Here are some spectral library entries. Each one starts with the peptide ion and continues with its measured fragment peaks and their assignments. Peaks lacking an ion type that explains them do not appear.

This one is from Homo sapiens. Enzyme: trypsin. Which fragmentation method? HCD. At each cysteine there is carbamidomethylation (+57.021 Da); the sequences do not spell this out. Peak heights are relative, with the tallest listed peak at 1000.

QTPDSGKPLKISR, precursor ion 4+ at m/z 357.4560
picco 101.0715 int. 51 a1
picco 112.0873 int. 30 imm. R-17
picco 158.0926 int. 34 y1-17
picco 175.1191 int. 172 y1
picco 183.1494 int. 169 PL-28 internal
picco 186.1238 int. 242 GK internal
picco 188.1213 int. 104 y3^2+
picco 202.1187 int. 58 a2
picco 211.1442 int. 87 PL internal
picco 212.1031 int. 286 b2-18
picco 213.0871 int. 366 b2-17
picco 230.1134 int. 34 b2
picco 238.4940 int. 67 y6^3+
picco 242.1867 int. 28 LK internal
picco 243.6554 int. 35 y4-17^2+
picco 245.1247 int. 42 y2-17
picco 252.1689 int. 36 y4^2+
picco 262.1511 int. 559 y2
picco 273.1559 int. 59 SGK internal
picco 300.1194 int. 56 PDS internal
picco 300.1795 int. 258 y11^4+
picco 300.4300 int. 159 y11^4+ 13C
picco 308.7107 int. 30 y5^2+
picco 329.2100 int. 212 y9^3+
picco 339.2393 int. 107 KPL internal
picco 352.9535 int. 153 precursor-18^4+
picco 353.2041 int. 186 precursor-18^4+ 13C
picco 367.5529 int. 60 y10^3+
picco 375.2353 int. 615 y3
picco 397.1967 int. 27 b8-18^2+
picco 399.9035 int. 1000 y11^3+
picco 421.2847 int. 65 y7^2+
picco 424.1829 int. 144 b4-18
picco 449.7957 int. 144 y8^2+
picco 453.7383 int. 42 b9-18^2+
picco 485.2358 int. 78 PDSGK internal
picco 493.3117 int. 420 y9^2+
picco 503.3303 int. 325 y4
picco 517.7860 int. 34 b10-18^2+
picco 541.8198 int. 58 y10-18^2+
picco 542.3154 int. 64 y10-17^2+
picco 550.8251 int. 584 y10^2+
picco 568.2342 int. 28 b6-18
picco 599.3528 int. 60 y11^2+
picco 616.4149 int. 118 y5
picco 696.3278 int. 34 b7-18
picco 713.4672 int. 583 y6
Conf.: 99%

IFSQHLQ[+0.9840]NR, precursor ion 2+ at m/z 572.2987
picco 158.0923 int. 36 y1-17
picco 175.1190 int. 216 y1
picco 216.0974 int. 56 SQ internal
picco 233.1646 int. 571 a2
picco 261.1592 int. 242 b2
picco 272.1341 int. 36 y2-17
picco 289.1614 int. 271 y2
picco 334.6768 int. 236 y5^2+
picco 335.1449 int. 25 SQH-18 internal
picco 348.1903 int. 52 b3
picco 353.1583 int. 71 SQH internal
picco 390.1945 int. 127 y6-17^2+
picco 418.2036 int. 257 y3
picco 433.2144 int. 47 y7-18^2+
picco 442.2225 int. 437 y7^2+
picco 506.7491 int. 64 y8-18^2+
picco 507.2453 int. 105 y8-17^2+
picco 515.7564 int. 650 y8^2+
picco 531.2877 int. 403 y4
picco 563.2948 int. 167 precursor-18^2+
picco 585.3136 int. 76 a5
picco 613.3094 int. 88 b5
picco 651.3188 int. 47 y5-17
picco 668.3472 int. 625 y5
picco 779.3762 int. 63 y6-17
picco 796.4047 int. 181 y6
picco 855.4310 int. 50 b7
picco 865.4268 int. 43 y7-18
picco 866.4170 int. 98 y7-17
picco 883.4368 int. 1000 y7
picco 1030.5044 int. 177 y8
Conf.: 99%

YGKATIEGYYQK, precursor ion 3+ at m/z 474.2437
picco 101.0714 int. 61 imm. Q
picco 102.0554 int. 197 imm. E
picco 129.1024 int. 352 y1-18
picco 130.0864 int. 91 y1-17
picco 136.0757 int. 1000 imm. Y
picco 147.1127 int. 152 y1
picco 173.0922 int. 26 AT internal
picco 186.1238 int. 82 GK internal
picco 187.1442 int. 37 TI-28 internal
picco 193.0971 int. 77 a2
picco 215.1392 int. 85 TI internal
picco 221.0928 int. 45 b2
picco 243.1326 int. 63 IE internal
picco 257.1610 int. 92 y2-18
picco 258.1446 int. 149 y2-17
picco 275.1711 int. 130 y2
picco 292.1290 int. 119 YQ internal
picco 349.1871 int. 44 b3
picco 350.1359 int. 31 EGY internal
picco 384.1545 int. 36 GYY internal
picco 402.2180 int. 34 b4-18
picco 403.1938 int. 64 b4-17
picco 420.2271 int. 42 b4
picco 438.2363 int. 215 y3
picco 503.2603 int. 101 b5-18
picco 521.2728 int. 206 b5
picco 601.2958 int. 83 y4
picco 616.3460 int. 82 b6-18
picco 620.3148 int. 32 y11-18^2+
picco 629.3315 int. 51 y11^2+
picco 634.3581 int. 112 b6
picco 658.3193 int. 414 y5
picco 745.3829 int. 27 b7-18
picco 769.3533 int. 135 y6-18
picco 787.3602 int. 265 y6
picco 820.4078 int. 30 b8
picco 900.4491 int. 28 y7
picco 1072.5310 int. 40 y9
Conf.: 99%

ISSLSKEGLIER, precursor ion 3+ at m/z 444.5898
picco 102.0556 int. 130 imm. E
picco 112.0873 int. 50 imm. R-17
picco 158.0925 int. 80 y1-17
picco 173.1287 int. 769 a2
picco 175.1192 int. 527 y1
picco 183.1130 int. 78 b2-18
picco 201.1235 int. 424 b2
picco 270.1449 int. 163 b3-18
picco 288.1557 int. 59 b3
picco 304.1621 int. 111 y2
picco 417.2461 int. 144 y3
picco 422.7487 int. 172 y7^2+
picco 466.2648 int. 293 y8^2+
picco 522.8066 int. 208 y9^2+
picco 530.3305 int. 51 y4
picco 566.3229 int. 539 y10^2+
picco 587.3522 int. 363 y5
picco 600.8339 int. 112 y11-18^2+
picco 609.8387 int. 1000 y11^2+
picco 716.3945 int. 534 y6
picco 844.4896 int. 166 y7
picco 931.5215 int. 325 y8
Conf.: 99%